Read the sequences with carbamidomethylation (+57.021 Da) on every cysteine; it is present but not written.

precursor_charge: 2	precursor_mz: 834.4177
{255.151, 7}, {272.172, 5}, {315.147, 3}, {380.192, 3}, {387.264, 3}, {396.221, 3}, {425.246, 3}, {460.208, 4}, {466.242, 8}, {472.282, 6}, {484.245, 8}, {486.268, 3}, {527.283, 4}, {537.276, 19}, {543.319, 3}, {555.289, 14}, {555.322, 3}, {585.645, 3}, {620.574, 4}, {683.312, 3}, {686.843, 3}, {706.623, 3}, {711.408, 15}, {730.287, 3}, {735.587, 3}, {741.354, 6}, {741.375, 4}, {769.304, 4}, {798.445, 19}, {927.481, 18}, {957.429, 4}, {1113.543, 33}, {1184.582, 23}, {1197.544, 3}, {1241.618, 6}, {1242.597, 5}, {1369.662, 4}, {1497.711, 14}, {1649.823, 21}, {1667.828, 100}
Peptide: GLGAGAGAGEESPAASLPR
Reliability: high
PTMs: none
Formula: C69H114N22O26
Monoisotopic mass: 1666.8275 Da
Mass error: -4.0 ppm
Intensity explained: 76%
Bonds covered: 11 of 18
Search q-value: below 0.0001
Protein match: Membrane-associated progesterone receptor component 1 (PGRMC2, F6QJJ8)
Location: 103-121
Precursor neutral mass: 1666.821 Da
Explained peaks:
y2 +PR: 272.172
y4 +SL: 472.282
y5 +A: 543.319
y7 +PA: 711.408
y8 +S: 798.445
y9 +E: 927.481
y11 +GE: 1113.543
y12 +A: 1184.582
y13 +G: 1241.618
y15 +GA: 1369.662
y17 +GA: 1497.711
b7: 484.245
b8 +A: 555.289
b10 +GE: 741.354
b12 +ES: 957.429
b7-H2O: 466.242
b8-H2O: 537.276
p: 1667.828

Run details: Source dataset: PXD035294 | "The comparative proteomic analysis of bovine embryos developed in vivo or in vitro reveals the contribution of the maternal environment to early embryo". The biological source of the sample is Bos taurus. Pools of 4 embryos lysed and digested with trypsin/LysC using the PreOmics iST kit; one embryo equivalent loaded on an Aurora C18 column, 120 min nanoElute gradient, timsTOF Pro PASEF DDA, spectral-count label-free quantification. Enzymatic digestion was performed using trypsin. The mass spectrometer used for acquisition was timsTOF.